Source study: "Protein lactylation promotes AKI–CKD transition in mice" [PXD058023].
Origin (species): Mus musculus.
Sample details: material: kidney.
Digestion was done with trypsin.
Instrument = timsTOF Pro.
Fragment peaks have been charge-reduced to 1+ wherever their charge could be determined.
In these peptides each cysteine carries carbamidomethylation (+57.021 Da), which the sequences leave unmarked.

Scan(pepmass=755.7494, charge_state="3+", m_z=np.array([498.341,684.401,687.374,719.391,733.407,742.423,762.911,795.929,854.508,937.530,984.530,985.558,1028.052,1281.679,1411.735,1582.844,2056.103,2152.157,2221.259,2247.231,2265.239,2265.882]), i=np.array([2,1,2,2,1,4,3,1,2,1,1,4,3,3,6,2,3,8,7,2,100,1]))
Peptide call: LPSFELLHK[hydroxyisobutyryl]EMLGGEIIPR (0.80)
Measured neutral mass: 2264.226 Da
Fragment annotation:
mz,ion
498.341,y4
684.401,y6 +GE
854.508,y8 +LG
985.558,y9 +M
733.407,y12^2 +HK[hydroxyisobutyryl]E
984.530,y16^2
1028.052,y17^2 +S
2152.157,y18 +P
687.374,b6
937.530,b8 +LH
1411.735,b11 +K[hydroxyisobutyryl]EM
762.911,b12^2 +L
2265.239,p